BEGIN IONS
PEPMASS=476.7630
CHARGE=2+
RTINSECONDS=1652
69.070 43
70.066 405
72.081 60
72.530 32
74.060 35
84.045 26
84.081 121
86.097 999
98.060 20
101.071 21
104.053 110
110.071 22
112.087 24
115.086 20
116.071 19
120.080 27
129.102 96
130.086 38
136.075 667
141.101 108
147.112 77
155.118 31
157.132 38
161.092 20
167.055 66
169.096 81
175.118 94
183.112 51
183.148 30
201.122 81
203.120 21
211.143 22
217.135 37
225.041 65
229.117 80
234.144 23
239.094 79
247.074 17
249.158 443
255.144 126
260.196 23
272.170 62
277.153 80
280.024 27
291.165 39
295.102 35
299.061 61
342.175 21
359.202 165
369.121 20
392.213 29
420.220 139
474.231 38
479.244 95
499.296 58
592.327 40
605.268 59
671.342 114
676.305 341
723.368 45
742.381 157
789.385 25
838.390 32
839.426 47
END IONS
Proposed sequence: IPAGDNLPR (0.99)
Modifications: none; Molecular formula: C41H69N13O13; Error: -2.4 ppm; Intensity explained: 37%; Species: Nitrospira moscoviensis; Neutral mass: 951.511 Da; Order taken from the database: G4-D5, N6-L7
Ions assigned:
| m/z | ion |
|---|---|
| 86.097 | imm(L/I) |
| 70.066 | imm(P) |
| 742.381 | y7 |
| 420.220 | y8(2+) |
| 255.144 | y2-NH3 |
| 671.342 | y6 |
| 175.118 | y1 |
| 272.170 | y2 |
| 499.296 | y4 |
| 839.426 | y8 |
| 183.148 | a2 |
| 112.087 | imm(R-NH3) |
| 211.143 | b2 |
Further peaks fit a co-eluting peptide: YIAMDSPR, charge 2, m/z 476.73; its peaks: b2 277.153, y3 359.202, y4 474.231, y5 605.268, y6 676.305, y7 789.385

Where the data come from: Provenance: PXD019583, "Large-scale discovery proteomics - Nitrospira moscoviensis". This one is from Nitrospira moscoviensis. Sample details: run type: fraction series; strain: M-1; genome: NZ_CP011801.1; material: cells; medium: NOB mineral salts medium with nitrite; setting: membrane bioreactor, steady state; extract: soluble protein fraction, high pH reversed-phase fractionated; fraction: high pH fraction 3. Digestion enzyme: trypsin. Mass spectrometer: Q Exactive.